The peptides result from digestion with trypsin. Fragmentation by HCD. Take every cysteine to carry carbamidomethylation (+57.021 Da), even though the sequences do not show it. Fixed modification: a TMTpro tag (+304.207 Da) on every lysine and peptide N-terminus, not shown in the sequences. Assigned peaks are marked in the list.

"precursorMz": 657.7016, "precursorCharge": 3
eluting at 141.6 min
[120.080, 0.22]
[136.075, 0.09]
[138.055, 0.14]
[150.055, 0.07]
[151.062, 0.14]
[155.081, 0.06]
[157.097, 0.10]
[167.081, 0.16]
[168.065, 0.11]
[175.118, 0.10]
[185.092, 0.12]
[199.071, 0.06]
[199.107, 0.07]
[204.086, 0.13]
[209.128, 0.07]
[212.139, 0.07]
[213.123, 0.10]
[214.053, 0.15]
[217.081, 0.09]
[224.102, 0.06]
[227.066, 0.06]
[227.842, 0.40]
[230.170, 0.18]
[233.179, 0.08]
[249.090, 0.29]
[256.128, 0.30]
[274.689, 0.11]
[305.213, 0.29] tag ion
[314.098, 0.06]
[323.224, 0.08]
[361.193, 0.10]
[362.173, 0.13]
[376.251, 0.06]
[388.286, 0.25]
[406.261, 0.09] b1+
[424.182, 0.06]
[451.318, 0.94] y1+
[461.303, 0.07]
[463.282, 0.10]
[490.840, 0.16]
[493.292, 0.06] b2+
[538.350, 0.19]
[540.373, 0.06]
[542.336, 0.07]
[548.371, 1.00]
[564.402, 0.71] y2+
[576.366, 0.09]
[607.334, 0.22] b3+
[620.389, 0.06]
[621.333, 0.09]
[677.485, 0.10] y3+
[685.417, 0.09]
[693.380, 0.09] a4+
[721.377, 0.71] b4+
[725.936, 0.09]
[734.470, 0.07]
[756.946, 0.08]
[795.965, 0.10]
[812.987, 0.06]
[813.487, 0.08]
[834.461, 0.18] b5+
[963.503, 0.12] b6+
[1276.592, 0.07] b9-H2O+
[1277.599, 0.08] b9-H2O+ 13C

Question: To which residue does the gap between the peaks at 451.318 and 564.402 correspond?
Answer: The separation is 113.084, consistent with leucine or isoleucine (L/I) at residue mass 113.084.

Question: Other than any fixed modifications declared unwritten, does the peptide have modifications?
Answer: No, nothing to report.

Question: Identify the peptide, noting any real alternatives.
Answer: TSNNIEDDTILK
Match probability: 99%

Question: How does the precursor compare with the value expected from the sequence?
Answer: With a calculated m/z of 657.7012, the error comes to +0.6 ppm.

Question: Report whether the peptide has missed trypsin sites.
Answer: There are none.

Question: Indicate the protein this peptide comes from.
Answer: Erythroid differentiation-related factor 1 (EDRF1, Q3B7T1), residues 1181 to 1192.

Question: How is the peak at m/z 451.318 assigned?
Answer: At m/z 451.318 the ion is y1+, which denotes the last residue (K), charge 1+.